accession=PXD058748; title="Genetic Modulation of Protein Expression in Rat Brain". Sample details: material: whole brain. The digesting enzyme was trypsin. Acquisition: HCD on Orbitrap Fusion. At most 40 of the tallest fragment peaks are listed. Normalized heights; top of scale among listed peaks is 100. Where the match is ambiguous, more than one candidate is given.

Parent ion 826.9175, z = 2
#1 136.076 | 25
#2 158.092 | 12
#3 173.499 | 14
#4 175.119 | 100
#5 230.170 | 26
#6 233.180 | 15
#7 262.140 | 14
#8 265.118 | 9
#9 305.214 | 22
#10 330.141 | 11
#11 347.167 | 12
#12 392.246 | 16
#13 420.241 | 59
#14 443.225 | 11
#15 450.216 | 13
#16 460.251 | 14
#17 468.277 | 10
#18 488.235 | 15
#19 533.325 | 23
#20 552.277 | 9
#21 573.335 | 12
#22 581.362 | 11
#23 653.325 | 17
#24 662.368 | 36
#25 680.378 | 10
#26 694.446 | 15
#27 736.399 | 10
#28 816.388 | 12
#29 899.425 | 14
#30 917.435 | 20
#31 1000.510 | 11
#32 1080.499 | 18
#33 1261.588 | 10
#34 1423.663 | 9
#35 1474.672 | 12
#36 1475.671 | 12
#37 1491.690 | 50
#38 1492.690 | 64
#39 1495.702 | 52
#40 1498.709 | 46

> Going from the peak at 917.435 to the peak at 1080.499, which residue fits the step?
The gap is 163.064, which matches tyrosine (Y), residue mass 163.063.

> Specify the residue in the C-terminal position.
Arginine [R].

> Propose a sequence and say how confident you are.
(+304.21)-SC(+57.02)TYTYLLGDR
Probability: 99%

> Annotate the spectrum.
175.119 y1 | 136.076 Y immonium | 305.214 intact tag | 917.435 b5 | 1080.499 b6 | 653.325 b3 | 392.246 b1 | 460.251 y4 | 899.425 b5-18 | 573.335 y5 | 158.092 y1-17 | 347.167 y3 | 816.388 b4 | 330.141 y3-17 | 443.225 y4-17 | 1000.510 y8 | 736.399 y6 | 1261.588 y10 | 552.277 b2

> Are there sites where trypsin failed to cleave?
Zero.

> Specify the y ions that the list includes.
y1, y3, y4, y5, y6, y8 and y10.